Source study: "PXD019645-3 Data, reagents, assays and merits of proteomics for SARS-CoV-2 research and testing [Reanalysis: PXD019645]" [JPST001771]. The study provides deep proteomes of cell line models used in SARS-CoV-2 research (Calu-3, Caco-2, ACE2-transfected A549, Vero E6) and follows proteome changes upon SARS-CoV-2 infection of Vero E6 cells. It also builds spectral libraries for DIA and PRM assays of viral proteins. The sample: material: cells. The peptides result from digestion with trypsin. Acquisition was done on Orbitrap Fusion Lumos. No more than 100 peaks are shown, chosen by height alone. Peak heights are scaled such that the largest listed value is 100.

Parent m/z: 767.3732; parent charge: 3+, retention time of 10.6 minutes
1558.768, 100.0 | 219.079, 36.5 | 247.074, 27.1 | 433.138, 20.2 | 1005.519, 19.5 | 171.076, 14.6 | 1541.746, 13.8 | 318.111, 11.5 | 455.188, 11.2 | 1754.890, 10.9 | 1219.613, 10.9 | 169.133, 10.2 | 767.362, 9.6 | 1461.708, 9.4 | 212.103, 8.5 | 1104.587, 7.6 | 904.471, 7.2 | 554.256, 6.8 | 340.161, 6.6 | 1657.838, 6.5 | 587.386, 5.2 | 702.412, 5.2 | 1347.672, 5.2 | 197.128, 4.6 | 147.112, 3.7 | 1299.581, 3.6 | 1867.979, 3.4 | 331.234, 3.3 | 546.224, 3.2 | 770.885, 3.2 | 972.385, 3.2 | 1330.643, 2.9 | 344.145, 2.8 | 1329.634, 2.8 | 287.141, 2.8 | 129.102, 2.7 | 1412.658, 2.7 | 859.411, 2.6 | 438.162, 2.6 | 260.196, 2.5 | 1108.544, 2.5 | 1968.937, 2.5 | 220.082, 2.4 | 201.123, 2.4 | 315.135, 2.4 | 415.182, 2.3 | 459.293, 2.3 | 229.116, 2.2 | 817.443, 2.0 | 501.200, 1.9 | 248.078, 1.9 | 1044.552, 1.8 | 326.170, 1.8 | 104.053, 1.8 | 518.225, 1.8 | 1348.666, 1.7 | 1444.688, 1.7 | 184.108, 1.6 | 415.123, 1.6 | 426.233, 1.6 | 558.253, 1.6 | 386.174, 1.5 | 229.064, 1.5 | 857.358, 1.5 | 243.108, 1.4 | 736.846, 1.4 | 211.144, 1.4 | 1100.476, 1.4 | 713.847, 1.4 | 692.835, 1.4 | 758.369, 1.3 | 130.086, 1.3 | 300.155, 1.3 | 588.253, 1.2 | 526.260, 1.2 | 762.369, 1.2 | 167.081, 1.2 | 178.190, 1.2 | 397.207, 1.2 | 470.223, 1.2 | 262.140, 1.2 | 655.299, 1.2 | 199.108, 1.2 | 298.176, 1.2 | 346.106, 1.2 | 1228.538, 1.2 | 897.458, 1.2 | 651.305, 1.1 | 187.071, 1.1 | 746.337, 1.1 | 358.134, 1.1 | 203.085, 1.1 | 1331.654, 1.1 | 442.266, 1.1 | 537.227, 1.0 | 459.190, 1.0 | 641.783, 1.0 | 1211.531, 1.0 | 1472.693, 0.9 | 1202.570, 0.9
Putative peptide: DMADLPVPNQDVTSDDKQALK
Assignment confidence: 99%
Modifications: none; Formula: C96H158N26O37S; Calculated monoisotopic mass: 2299.1002 Da; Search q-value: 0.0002; Order taken from the database: D1-M2
What each peak is:
- 147.112: y1
- 260.196: y2
- 331.234: y3
- 459.293: y4
- 587.386: y5
- 702.412: y6
- 817.443: y7
- 904.471: y8
- 1005.519: y9
- 1104.587: y10
- 1219.613: y11
- 1347.672: y12
- 1461.708: y13
- 1558.768: y14
- 1657.838: y15
- 1754.890: y16
- 1867.979: y17
- 247.074: b2
- 318.111: b3
- 433.138: b4
- 546.224: b5
- 129.102: y1-H2O
- 130.086: y1-NH3
- 442.266: y4-NH3
- 1330.643: y12-NH3
- 1444.688: y13-NH3
- 1541.746: y14-NH3
- 770.885: y14-H2O 2+
- 229.064: b2-H2O
- 415.123: b4-H2O
- 219.079: a2
- 518.225: a5
- 169.133: PV-CO internal
- 184.108: PN-CO internal
- 187.071: AD internal
- 197.128: PV internal
- 201.123: VT internal
- 203.085: MA internal
- 211.144: LP internal
- 212.103: PN internal
- 229.116: DL internal
- 243.108: NQ internal
- 300.155: ADL internal
- 326.170: DLP internal
- 340.161: PNQ internal
- 358.134: NQD internal
- 397.207: ADLP internal
- 455.188: PNQD internal
- 554.256: PNQDV internal
- 651.305: PVPNQD internal
- 655.299: PNQDVT internal
- 104.053: M immonium
- 220.082: a2 isotope
- 248.078: b2 isotope
- 1331.654: y12-NH3 isotope
- 1348.666: y12 isotope